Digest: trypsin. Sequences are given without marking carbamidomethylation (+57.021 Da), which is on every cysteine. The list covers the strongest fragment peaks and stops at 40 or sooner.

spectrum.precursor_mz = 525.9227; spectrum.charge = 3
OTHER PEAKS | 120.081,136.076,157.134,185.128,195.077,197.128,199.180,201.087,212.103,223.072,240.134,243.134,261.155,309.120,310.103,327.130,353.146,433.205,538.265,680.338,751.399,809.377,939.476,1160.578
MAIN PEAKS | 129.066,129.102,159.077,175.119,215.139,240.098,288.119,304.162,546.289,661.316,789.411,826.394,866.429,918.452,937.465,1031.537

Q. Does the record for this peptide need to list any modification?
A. No reportable modification.

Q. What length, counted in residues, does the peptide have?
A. A total of 13 residues.

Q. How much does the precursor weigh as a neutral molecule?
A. 1574.746 Da, found by subtracting 1.00728 from the m/z and multiplying the difference by 3.

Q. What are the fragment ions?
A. 175.119 [y1+]; 304.162 [y2+]; 433.205 [y3+]; 546.289 [y4+]; 661.316 [y5+]; 789.411 [y6+]; 918.452 [y7+]; 1031.537 [y8+]; 1160.578 [y9+]; 240.098 [b2-H2O+]; 327.130 [b3-H2O+]; 159.077 [int(SA)]; 201.087 [int(AE)]; 215.139 [int(EI-CO)]; 243.134 [int(EI)]; 288.119 [int(SAE)]

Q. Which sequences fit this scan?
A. EQSAEIEKDLEER
Conf.: 0.99